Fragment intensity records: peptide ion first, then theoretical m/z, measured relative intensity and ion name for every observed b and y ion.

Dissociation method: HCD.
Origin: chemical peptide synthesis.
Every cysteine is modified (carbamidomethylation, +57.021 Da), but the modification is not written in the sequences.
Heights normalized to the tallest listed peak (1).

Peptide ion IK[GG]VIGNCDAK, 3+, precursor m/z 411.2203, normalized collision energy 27
147.113,0.12 "y1"
218.150,0.23 "y2"
247.107,0.03 "y4++"
304.129,0.02 "y5++"
333.177,0.10 "y3"
356.229,0.20 "b2"
389.182,0.04 "y7++"
455.298,0.47 "b3"
493.208,0.29 "y4"
559.785,0.07 "y9++"
568.382,0.06 "b4"
607.250,0.20 "y5"
625.403,0.10 "b5"
664.272,1.00 "y6"
739.446,0.03 "b6"
777.356,0.19 "y7"
876.424,0.05 "y8"

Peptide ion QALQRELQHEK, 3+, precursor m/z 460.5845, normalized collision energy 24
147.113,0.16 "y1"
200.103,0.10 "b2"
207.111,0.04 "y3++"
276.155,0.18 "y2"
313.187,0.06 "b3"
327.682,0.05 "y5++"
413.214,0.12 "y3"
470.254,0.43 "y7++"
534.283,0.56 "y8++"
541.273,0.14 "y4"
590.825,1.00 "y9++"
617.320,0.30 "b10++"
626.344,0.58 "y10++"
654.357,0.07 "y5"

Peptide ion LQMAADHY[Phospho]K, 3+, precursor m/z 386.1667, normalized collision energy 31
147.113,0.66 "y1"
242.150,0.26 "b2"
264.104,0.25 "y3++"
321.618,0.19 "y4++"
357.136,0.41 "y5++"
390.142,1.00 "y2"
392.655,0.52 "y6++"
527.201,0.68 "y3"
642.228,0.45 "y4"
713.265,0.71 "y5"
784.303,0.91 "y6"

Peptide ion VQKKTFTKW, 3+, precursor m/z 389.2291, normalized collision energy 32
205.097,1.00 "y1"
228.134,0.37 "b2"
291.158,0.05 "y4++"
333.192,0.88 "y2"
405.729,0.10 "y6++"
434.240,0.61 "y3"
469.777,0.32 "y7++"
481.295,0.07 "b8++"
484.324,0.05 "b4"
533.806,0.12 "y8++"
581.308,0.37 "y4"
682.356,0.49 "y5"
810.451,0.54 "y6"
938.546,0.05 "y7"

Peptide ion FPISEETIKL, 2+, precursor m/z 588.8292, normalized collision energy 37
132.102,0.06 "y1"
245.128,0.54 "b2"
260.197,1.00 "y2"
358.213,0.10 "b3"
373.281,0.11 "y3"
445.245,0.08 "b4"
474.329,0.13 "y4"
515.295,0.16 "y9++"
574.287,0.08 "b5"
603.371,0.10 "y5"
703.330,0.09 "b6"
732.414,0.10 "y6"
804.377,0.09 "b7"
819.446,0.93 "y7"
917.461,0.04 "b8"
932.530,0.42 "y8"
1029.583,0.13 "y9"

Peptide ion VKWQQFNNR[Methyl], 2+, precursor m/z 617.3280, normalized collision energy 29
189.135,0.03 "y1"
228.171,0.18 "b2"
303.178,0.02 "y2"
414.250,0.15 "b3"
417.220,0.03 "y3"
503.746,0.17 "y7++"
564.289,0.19 "y4"
567.794,0.52 "y8++"
692.347,0.32 "y5"
820.406,0.37 "y6"
1006.485,1.00 "y7"

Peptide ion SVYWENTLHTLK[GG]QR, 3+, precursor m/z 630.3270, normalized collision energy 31
175.119,0.04 "y1"
187.108,0.23 "b2"
303.178,0.03 "y2"
448.757,0.06 "y6++"
505.299,0.03 "y7++"
545.315,0.07 "y3"
555.823,0.04 "y8++"
612.844,0.19 "y9++"
658.399,0.08 "y4"
677.365,0.62 "y10++"
759.447,0.19 "y5"
770.405,0.80 "y11++"
851.937,1.00 "y12++"
896.506,0.27 "y6"
1009.590,0.06 "y7"
1110.638,0.03 "y8"
1224.681,0.03 "y9"
1353.723,0.03 "y10"

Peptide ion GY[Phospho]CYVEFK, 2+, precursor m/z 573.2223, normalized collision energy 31
147.113,0.40 "y1"
294.181,1.00 "y2"
301.058,0.90 "b2"
423.224,0.51 "y3"
461.089,0.61 "b3"
522.292,0.53 "y4"
544.712,0.01 "y7++"
624.152,0.11 "b4"
685.356,0.64 "y5"
723.221,0.09 "b5"
845.386,0.83 "y6"
852.263,0.03 "b6"

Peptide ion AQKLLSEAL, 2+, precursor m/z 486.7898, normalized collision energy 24
132.102,0.96 "y1"
200.103,0.40 "b2"
203.139,0.76 "y2"
328.198,0.09 "b3"
332.182,0.08 "y3"
385.724,0.22 "b7++"
419.214,0.27 "y4"
421.243,0.55 "b8++"
441.282,0.15 "b4"
451.271,0.08 "y8++"
554.366,0.52 "b5"
641.398,0.10 "b6"
770.441,0.55 "b7"
773.477,0.74 "y7"
841.478,1.00 "b8"

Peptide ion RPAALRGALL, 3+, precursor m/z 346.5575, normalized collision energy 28
132.102,0.51 "y1"
245.186,0.03 "y2"
254.161,0.09 "b2"
325.198,0.05 "b3"
333.214,0.11 "b6++"
361.725,0.22 "b7++"
396.235,0.04 "b4"
397.243,1.00 "b8++"
453.785,0.87 "b9++"
509.319,0.02 "b5"
529.346,0.02 "y5"
642.430,0.02 "y6"
793.479,0.06 "b8"

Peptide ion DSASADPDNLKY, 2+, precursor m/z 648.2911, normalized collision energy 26
182.081,0.10 "y1"
203.066,0.20 "b2"
274.103,0.25 "b3"
310.176,0.31 "y2"
361.135,0.21 "b4"
375.195,0.03 "y6++"
423.260,0.06 "y3"
432.173,0.07 "b5"
432.709,0.02 "y7++"
511.743,0.04 "y9++"
537.303,0.06 "y4"
547.199,0.11 "b6"
547.262,0.06 "y10++"
590.778,0.01 "y11++"
652.330,0.03 "y5"
749.383,1.00 "y6"
864.410,0.51 "y7"
873.322,0.03 "b9"
935.447,0.42 "y8"
986.406,0.16 "b10"
1022.479,0.59 "y9"
1093.516,0.15 "y10"
1114.501,0.01 "b11"